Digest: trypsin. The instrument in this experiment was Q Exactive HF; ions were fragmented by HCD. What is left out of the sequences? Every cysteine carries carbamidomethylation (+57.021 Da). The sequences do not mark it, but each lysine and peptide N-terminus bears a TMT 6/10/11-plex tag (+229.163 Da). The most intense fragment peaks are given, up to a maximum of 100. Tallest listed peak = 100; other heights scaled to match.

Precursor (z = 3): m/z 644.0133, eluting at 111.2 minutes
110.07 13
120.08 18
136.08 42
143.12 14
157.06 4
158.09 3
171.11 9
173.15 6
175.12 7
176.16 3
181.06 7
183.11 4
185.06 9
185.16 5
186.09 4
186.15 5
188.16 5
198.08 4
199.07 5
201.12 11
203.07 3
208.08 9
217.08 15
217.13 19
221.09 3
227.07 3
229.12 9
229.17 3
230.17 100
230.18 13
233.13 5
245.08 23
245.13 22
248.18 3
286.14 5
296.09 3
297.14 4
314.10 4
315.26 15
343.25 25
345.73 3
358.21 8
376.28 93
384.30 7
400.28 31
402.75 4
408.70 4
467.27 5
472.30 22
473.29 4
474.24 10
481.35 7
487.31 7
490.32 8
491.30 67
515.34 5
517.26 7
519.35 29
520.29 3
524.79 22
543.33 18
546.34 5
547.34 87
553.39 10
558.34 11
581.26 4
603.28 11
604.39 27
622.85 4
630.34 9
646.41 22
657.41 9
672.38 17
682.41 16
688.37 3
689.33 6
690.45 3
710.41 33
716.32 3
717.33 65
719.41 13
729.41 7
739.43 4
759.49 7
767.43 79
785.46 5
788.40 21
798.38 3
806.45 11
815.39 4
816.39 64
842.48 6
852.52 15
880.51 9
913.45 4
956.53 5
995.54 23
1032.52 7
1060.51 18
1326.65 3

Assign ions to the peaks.
y1 (376.28) | y2 (491.30) | y3 (604.39) | y4 (719.41) | y5 (806.45) | b1 (343.25) | b2 (400.28) | b3 (547.34) | b4 (710.41) | b5 (767.43) | b6 (880.51) | b7 (995.54) | b10 (1326.65) | y2-H2O (473.29) | a1 (315.26) | a3 (519.35) | a4 (682.41) | a5 (739.43) | a6 (852.52) | internal-GL-CO (143.12) | internal-GL (171.11) | internal-SD-H2O (185.06) | internal-ES-H2O (199.07) | internal-LD-CO (201.12) | internal-SD (203.07) | internal-ES (217.08) | internal-YG (221.09) | internal-DE-H2O (227.07) | internal-LD (229.12) | internal-DE (245.08) | internal-GLD (286.14) | imm F (120.08) | imm Y (136.08) | whole tag (230.17)

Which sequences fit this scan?
LGFYGLDESDLDK
Assignment confidence: almost certain, 99%

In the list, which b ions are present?
b1, b2, b3, b4, b5, b6, b7 and b10.

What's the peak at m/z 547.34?
m/z 547.34 = b3; the first 3 residues (LGF), charge 1+.